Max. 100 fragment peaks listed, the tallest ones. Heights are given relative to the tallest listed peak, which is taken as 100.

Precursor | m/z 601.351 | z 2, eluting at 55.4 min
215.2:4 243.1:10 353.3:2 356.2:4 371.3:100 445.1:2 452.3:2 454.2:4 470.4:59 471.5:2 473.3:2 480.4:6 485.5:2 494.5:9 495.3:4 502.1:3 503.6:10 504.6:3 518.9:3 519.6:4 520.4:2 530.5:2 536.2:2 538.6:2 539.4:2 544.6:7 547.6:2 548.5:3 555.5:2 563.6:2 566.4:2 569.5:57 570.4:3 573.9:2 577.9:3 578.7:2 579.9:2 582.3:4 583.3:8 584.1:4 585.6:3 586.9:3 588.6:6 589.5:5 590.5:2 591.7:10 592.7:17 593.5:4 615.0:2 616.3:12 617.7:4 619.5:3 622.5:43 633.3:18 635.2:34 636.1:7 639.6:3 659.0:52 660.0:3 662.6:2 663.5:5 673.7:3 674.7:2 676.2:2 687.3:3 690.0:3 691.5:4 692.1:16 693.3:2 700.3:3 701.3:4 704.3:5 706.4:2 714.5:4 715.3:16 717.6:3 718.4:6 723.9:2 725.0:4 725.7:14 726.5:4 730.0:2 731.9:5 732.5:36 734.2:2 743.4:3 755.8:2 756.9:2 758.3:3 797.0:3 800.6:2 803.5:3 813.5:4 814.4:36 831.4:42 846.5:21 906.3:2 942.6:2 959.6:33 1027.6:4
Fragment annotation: 371.3 y3 +PVR | 569.5 y5 +VV | 732.5 y6 +Y | 846.5 y7 +N | 959.6 y8 +L | 243.1 b2 +LE | 356.2 b3 +L | 633.3 b5 +NY | 831.4 b7 +VV | 1027.6 b9 +PV | 942.6 y8-NH3 | 616.3 b5-NH3 | 813.5 b7-H2O | 215.2 a2 | 470.4 y4 or b4 | 715.3 b6-NH3 or y6-NH3 | 592.7 precursor-H2O²⁺ | 570.4 y5 iso1
Suggested sequence: LELNYVVPVR, probability 99%
Chemical formula: C56H92N14O15 | Calculated mass: 1200.6867 Da | Intensity explained: 49% | Backbone bonds with an ion: 6 of 9 | Neutral mass: 1200.687 Da

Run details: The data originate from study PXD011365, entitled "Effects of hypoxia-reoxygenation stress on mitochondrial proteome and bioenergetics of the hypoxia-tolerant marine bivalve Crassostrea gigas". organism=Magallana gigas. The sample: material: gill mitochondria. Digestion of the proteins employed trypsin. The experiment used CID for fragmentation. MS2 resolution: low (0.5 m/z tolerance).